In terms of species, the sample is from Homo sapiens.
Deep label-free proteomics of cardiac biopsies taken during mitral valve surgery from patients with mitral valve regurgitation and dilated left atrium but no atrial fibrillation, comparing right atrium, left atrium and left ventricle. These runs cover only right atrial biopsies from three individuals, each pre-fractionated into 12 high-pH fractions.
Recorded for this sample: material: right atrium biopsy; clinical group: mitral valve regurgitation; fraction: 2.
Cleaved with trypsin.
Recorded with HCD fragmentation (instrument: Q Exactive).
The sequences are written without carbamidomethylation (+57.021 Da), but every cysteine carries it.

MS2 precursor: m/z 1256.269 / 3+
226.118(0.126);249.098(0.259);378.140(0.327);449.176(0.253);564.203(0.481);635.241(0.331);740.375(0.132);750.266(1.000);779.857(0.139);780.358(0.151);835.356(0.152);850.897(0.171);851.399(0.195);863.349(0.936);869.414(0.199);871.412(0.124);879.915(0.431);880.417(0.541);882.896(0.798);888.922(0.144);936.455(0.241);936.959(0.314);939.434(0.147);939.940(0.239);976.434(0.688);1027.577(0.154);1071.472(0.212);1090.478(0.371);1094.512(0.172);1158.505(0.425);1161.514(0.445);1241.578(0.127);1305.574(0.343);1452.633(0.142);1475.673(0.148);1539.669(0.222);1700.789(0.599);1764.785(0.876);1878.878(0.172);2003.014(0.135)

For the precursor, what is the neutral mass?
It is 3765.785 Da, since (m/z − 1.00728) × 3 gives that value.

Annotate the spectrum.
- 740.375: y6
- 869.414: y7
- 1071.472: y9
- 1158.505: y10
- 1305.574: y11
- 1452.633: y12
- 1539.669: y13
- 1764.785: y16
- 882.896: y16^2
- 939.434: y17^2
- 249.098: b2
- 378.140: b3
- 449.176: b4
- 564.203: b5
- 635.241: b6
- 750.266: b7
- 863.349: b8
- 976.434: b9
- 1090.478: b10
- 1161.514: b11
- 1475.673: b14
- 888.922: b17^2
- 2003.014: b19
- 851.399: y7-H2O
- 1094.512: y10-CH4SO
- 1241.578: y11-CH4SO
- 1700.789: y16-CH4SO
- 850.897: y16-CH4SO^2
- 779.857: b15-H2O^2
- 879.915: b17-H2O^2
- 936.455: b18-H2O^2
- 835.356: a8
- 226.118: int PGA
- 780.358: b15-H2O^2+i
- 880.417: b17-H2O^2+i
- 936.959: b18-H2O^2+i
- 939.940: y17^2+i

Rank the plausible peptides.
(pyro)-QHEADADLINAGKETVTILPGASFFSSDESFAM(ox)IR [very high, 99%]

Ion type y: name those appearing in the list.
y6, y7, y9, y10, y11, y12, y13, y16 and y17.

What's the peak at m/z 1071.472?
That peak, m/z 1071.472, is y9: the last 9 residues (SDESFAMIR), charge 1+.

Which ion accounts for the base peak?
The signal at m/z 750.266 is annotated b7: the first 7 residues (QHEADAD), charge 1+.

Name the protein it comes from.
Succinyl-CoA:3-ketoacid coenzyme A transferase 1, mitochondrial (OXCT1, P55809), residues 356 to 390.